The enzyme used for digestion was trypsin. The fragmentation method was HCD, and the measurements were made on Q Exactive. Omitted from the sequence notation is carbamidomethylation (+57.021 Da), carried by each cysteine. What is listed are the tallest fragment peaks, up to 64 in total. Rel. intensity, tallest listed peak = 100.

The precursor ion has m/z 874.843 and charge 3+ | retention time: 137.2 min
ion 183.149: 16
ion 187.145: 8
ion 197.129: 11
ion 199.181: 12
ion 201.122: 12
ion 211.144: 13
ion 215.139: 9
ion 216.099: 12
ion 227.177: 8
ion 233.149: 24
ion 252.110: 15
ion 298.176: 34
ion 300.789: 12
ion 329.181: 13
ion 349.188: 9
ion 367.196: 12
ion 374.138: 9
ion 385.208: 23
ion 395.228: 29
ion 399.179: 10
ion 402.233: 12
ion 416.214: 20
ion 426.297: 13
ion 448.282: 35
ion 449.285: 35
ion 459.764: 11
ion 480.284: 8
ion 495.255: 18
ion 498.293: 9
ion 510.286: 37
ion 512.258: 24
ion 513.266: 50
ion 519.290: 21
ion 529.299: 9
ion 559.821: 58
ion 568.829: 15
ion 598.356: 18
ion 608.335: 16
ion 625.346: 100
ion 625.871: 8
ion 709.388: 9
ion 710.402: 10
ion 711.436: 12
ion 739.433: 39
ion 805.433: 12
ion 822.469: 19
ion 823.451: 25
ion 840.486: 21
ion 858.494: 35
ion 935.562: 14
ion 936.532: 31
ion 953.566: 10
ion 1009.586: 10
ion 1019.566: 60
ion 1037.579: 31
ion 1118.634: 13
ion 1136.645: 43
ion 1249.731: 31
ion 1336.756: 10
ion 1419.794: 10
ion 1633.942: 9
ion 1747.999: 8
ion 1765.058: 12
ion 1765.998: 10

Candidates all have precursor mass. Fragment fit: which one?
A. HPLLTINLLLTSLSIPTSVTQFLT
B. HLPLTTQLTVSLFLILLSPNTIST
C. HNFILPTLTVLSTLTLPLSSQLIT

Candidate C. Count of matched b and y ions: 2 for A, 0 for B and 14 for C.

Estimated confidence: very strong
What each peak is: 233.149 (y2), 858.494 (y8), 252.110 (b2), 399.179 (b3), 512.258 (b4), 625.346 (b5), 823.451 (b7), 936.532 (b8), 1037.579 (b9), 519.290 (b9++), 1136.645 (b10), 568.829 (b10++), 1249.731 (b11), 1336.756 (b12), 215.139 (y2-H2O), 840.486 (y8-H2O), 953.566 (y9-H2O), 805.433 (b7-H2O), 459.764 (b8-H2O++), 1019.566 (b9-H2O), 510.286 (b9-H2O++), 1118.634 (b10-H2O), 559.821 (b10-H2O++), 1419.794 (b13-H2O), 710.402 (b13-H2O++), 1633.942 (b15-H2O), 1747.999 (b16-NH3), 1009.586 (a9), 183.149 (LP-CO internal), 199.181 (IL-CO internal), 201.122 (TV internal), 211.144 (LP internal), 216.099 (SQ internal), 227.177 (IL internal), 298.176 (PLS internal), 329.181 (SQL internal), 385.208 (PLSS internal), 416.214 (LSSQ internal), 513.266 (PLSSQ internal)